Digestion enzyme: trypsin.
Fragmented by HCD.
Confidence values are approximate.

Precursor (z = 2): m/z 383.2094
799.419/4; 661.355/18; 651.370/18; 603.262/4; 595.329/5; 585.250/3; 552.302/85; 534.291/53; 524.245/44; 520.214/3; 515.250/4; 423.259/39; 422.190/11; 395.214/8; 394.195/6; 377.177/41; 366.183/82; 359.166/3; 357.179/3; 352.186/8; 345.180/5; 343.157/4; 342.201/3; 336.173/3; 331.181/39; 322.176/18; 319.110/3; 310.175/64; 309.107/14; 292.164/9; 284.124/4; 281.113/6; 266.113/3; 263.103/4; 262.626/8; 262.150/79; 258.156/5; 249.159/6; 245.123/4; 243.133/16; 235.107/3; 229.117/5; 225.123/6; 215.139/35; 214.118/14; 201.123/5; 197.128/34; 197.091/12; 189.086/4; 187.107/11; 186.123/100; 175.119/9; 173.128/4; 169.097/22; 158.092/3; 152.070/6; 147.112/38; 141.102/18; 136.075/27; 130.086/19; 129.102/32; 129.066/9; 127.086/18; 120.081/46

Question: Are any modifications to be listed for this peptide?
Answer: Yes. To report: deamidation on Q3.

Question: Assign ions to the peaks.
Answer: [(147.112, "y1"), (310.175, "y2"), (423.259, "y3"), (552.302, "y4"), (651.370, "y5"), (214.118, "b2"), (343.157, "b3"), (129.102, "y1-H2O"), (130.086, "y1-NH3"), (292.164, "y2-H2O"), (534.291, "y4-H2O"), (197.091, "b2-NH3"), (186.123, "a2"), (342.201, "int VQ[Deamidated]L"), (136.075, "Imm-Y")]

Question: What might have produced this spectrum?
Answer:
1. NVQ[Deamidated]LYK | firm, 99%